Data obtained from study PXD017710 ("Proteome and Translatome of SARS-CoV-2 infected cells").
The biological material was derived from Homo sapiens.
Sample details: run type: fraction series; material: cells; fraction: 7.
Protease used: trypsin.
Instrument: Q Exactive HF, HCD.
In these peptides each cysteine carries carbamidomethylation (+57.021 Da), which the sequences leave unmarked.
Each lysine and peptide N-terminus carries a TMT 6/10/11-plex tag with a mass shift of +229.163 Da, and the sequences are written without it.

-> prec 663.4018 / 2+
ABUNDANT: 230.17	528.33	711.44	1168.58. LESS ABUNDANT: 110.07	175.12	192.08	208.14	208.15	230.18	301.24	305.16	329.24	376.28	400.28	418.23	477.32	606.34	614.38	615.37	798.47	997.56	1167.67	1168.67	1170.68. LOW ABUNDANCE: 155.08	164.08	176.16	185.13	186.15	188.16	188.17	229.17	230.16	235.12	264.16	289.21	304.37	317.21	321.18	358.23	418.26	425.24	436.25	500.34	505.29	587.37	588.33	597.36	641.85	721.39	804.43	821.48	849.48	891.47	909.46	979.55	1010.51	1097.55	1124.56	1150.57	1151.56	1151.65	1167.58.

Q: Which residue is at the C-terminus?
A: K, lysine.

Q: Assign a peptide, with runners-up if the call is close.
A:
#1 VAQSPHTK - 99%

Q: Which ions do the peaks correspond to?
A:
376.28	y1
477.32	y2
614.38	y3
711.44	y4
798.47	y5
997.56	y7
329.24	b1
400.28	b2
528.33	b3
615.37	b4
849.48	b6
425.24	b6(2+)
979.55	y7-H2O
597.36	b4-H2O
301.24	a1
500.34	a3
587.37	a4
821.48	a6
110.07	immonium H
230.17	whole tag

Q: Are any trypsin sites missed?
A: Missed cleavages: none.

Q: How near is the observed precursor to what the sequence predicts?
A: Against the calculated m/z of 663.4007, the error is +1.6 ppm.